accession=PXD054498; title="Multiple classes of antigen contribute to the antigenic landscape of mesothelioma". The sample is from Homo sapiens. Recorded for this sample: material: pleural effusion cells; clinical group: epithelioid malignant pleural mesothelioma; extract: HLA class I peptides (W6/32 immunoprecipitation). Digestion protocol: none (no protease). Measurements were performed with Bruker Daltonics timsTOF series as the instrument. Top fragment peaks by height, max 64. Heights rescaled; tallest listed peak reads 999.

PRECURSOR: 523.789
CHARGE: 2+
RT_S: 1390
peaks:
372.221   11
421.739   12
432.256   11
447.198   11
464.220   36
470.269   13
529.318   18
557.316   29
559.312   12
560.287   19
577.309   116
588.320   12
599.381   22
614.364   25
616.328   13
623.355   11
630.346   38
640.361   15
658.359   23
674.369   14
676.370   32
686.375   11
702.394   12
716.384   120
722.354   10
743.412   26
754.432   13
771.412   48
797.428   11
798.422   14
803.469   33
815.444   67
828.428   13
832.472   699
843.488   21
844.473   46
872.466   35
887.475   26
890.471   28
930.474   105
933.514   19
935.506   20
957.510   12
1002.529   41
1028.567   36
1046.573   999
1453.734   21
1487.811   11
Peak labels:
y4: 464.22
y5 +I: 577.31
y7 +VR: 832.47
b4: 470.27
b6 +IG: 640.36
b7 +M: 771.41
b8 +T: 872.47
y4-NH3: 447.20
y5-H2O: 559.31
y5-NH3: 560.29
y6-NH3: 716.38
y7-NH3: 815.44
y8-NH3: 930.47
b6-NH3: 623.36
a7: 743.41
a8: 844.47
precursor: 1046.57
Sequence: VDVRIGMTR
Match confidence: very high
Also possible: n/a
Formula: C43H79N15O13S
Intensity explained: 80%
Bonds covered: 6 of 8
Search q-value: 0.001